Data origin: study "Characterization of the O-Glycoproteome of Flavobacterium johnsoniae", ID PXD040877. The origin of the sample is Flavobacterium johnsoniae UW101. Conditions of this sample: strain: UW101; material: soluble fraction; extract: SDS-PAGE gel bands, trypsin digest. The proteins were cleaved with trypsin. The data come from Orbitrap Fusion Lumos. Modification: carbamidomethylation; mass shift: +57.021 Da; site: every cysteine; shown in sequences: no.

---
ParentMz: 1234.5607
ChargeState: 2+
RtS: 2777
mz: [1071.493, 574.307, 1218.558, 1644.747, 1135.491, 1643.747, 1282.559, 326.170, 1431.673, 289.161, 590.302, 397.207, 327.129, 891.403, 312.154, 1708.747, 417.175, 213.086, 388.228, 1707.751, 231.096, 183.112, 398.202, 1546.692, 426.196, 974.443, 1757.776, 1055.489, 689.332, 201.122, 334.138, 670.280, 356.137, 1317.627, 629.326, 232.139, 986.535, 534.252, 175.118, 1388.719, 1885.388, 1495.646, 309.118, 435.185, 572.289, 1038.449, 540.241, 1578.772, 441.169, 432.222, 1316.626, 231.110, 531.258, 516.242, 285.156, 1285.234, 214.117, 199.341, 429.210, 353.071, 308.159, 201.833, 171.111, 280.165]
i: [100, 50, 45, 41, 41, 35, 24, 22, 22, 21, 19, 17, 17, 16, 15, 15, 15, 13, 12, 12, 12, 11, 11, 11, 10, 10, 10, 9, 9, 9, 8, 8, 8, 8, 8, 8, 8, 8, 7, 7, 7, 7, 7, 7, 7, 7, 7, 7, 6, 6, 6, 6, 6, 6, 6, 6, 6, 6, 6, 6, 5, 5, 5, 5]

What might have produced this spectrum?
VTEFGINPDNVFPM(ox)W(ox)DWVGGR [85%] / something unlisted [15%]

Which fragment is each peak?
mz,ion
175.118,y_1
183.112,b_2-18
201.122,b_2
214.117,int. VGG
232.139,y_2
285.156,int. GIN
289.161,y_3
312.154,b_3-18
327.129,int. NPD
334.138,int. EFG
388.228,y_4
426.196,int. PDNV
432.222,int. FGIN
435.185,int. TEFG
441.169,int. NPDN
516.242,b_5-18
534.252,b_5
574.307,y_5
629.326,b_6-18
689.332,y_6
891.403,y_7
974.443,y_8-64
1038.449,y_8
1071.493,y_9-64
1135.491,y_9
1218.558,y_10-64
1282.559,y_10
1317.627,y_11-64
1431.673,y_12-64
1546.692,y_13-64
1643.747,y_14-64
1644.747,y_14-64+i
1707.751,y_14
1708.747,y_14+i

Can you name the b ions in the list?
b2 and b5.

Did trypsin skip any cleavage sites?
No missed sites.

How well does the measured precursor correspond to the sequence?
Computed m/z 1234.5706, giving -8.0 ppm error.

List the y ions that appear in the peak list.
y1, y2, y3, y4, y5, y6, y7, y8, y9, y10 and y14.